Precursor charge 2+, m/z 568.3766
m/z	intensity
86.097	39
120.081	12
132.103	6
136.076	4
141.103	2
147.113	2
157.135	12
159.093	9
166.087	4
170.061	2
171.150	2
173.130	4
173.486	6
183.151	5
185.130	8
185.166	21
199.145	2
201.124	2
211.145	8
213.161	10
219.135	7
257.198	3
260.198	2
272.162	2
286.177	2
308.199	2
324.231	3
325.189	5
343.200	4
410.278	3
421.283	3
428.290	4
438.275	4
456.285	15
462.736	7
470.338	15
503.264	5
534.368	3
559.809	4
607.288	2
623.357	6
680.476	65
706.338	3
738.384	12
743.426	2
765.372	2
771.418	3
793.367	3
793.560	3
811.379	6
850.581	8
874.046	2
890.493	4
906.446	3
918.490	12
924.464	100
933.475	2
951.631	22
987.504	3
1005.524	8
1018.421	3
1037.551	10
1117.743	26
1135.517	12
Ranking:
* ALTGIPLPLIK (confidence 99%)
Modifications: none | Elemental formula: C55H98N12O13 | Theoretical neutral mass: 1134.7376 Da | Mass error: +0.9 ppm | Bond coverage: 7 of 10 | Precursor neutral mass: 1134.739 Da | Residues whose order the peaks leave open: A1-L2, P6-L7, P8-L9
Ion assignments:
| m/z | ion |
|---|---|
| 680.476 | y6 |
| 86.097 | imm(L/I) |
| 951.631 | y9 |
| 456.285 | b5 |
| 470.338 | y4 |
| 157.135 | a2 |
| 850.581 | y8 |
| 185.130 | b2 |
| 325.189 | b4-H2O |
| 438.275 | b5-H2O |
| 428.290 | a5 |
| 343.200 | b4 |
| 324.231 | internal-IPL |
| 421.283 | internal-IPLP |
| 793.560 | y7 |
| 534.368 | internal-PLPLI |
| 147.113 | y1 |
| 272.162 | internal-LTG |
| 286.177 | b3 |
| 260.198 | y2 |
| 308.199 | internal-PLP |
Probable second peptide in the scan: VLWDRTFSL/2 at m/z 568.81, with y1 132.103, b2 213.161, y2 219.135, y5 623.357, y6 738.384, b6 771.418, b7 918.490, y7 924.464, b8 1005.524, y8 1037.551

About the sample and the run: The sample material stems from Homo sapiens. Experimental condition: run type: fraction series; strain: SK-N-MC expressing HLA-A*02:01; material: cells; health: Ewing sarcoma; treatment: untreated; extract: HLA class I peptides (bb7.2 immunoprecipitation); fraction: 5. Digestion protocol: none (no protease). The measurements were made on Orbitrap Fusion.